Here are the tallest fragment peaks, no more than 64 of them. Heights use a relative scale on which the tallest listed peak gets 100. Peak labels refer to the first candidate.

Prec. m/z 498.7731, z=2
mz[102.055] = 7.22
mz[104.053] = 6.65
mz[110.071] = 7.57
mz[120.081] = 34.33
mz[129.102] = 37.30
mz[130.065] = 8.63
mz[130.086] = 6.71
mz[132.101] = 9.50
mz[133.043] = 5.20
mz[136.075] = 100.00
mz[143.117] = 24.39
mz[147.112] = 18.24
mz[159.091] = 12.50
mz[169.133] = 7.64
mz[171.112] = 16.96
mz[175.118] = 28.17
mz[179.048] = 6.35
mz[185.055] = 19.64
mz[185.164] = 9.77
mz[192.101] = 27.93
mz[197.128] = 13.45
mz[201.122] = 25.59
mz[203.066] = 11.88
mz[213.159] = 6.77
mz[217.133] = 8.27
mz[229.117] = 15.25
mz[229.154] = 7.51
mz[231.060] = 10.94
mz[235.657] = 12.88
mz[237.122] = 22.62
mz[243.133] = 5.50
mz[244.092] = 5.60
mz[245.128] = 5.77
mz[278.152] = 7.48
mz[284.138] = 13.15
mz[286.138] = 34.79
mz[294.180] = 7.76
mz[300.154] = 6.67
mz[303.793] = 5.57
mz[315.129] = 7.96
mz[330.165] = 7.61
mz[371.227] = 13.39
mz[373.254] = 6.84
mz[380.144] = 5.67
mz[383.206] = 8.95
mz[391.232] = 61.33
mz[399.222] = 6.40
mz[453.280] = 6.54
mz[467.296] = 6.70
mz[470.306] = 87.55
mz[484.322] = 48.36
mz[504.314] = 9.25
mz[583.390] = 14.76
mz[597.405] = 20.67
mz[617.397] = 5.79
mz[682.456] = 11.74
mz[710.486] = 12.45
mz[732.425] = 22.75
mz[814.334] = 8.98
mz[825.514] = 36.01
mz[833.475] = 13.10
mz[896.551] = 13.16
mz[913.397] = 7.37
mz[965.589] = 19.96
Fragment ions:
147.112 y1
294.180 y2
391.232 y3
504.314 y4
617.397 y5
732.425 y6
833.475 y7
380.144 b3
129.102 y1-H2O
130.086 y1-NH3
237.122 a2
330.165 internal TDL
120.081 immonium F
136.075 immonium Y
Assignment: YTDLLPFK (confident)
Mods: none | Formula: C49H73N9O13 | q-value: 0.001 | From protein: Uncharacterized protein LOC116289561 (LOC116289561, A0A6P8HIH1)
Further peaks fit a co-eluting peptide: DDDGKPWVLPVVR/3 at m/z 499.27, with y1 175.118, b2 231.060, y3 373.254, y4 470.306, y5 583.390, y6 682.456, b7 814.334, b8 913.397, y8 965.589

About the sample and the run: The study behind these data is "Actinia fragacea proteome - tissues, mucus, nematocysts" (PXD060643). The material is from Actinia fragacea. Sample conditions: extract: SDT buffer protein extract, trypsin digest. Protein cleavage by trypsin. Fragmentation: HCD; instrument: Q Exactive HF.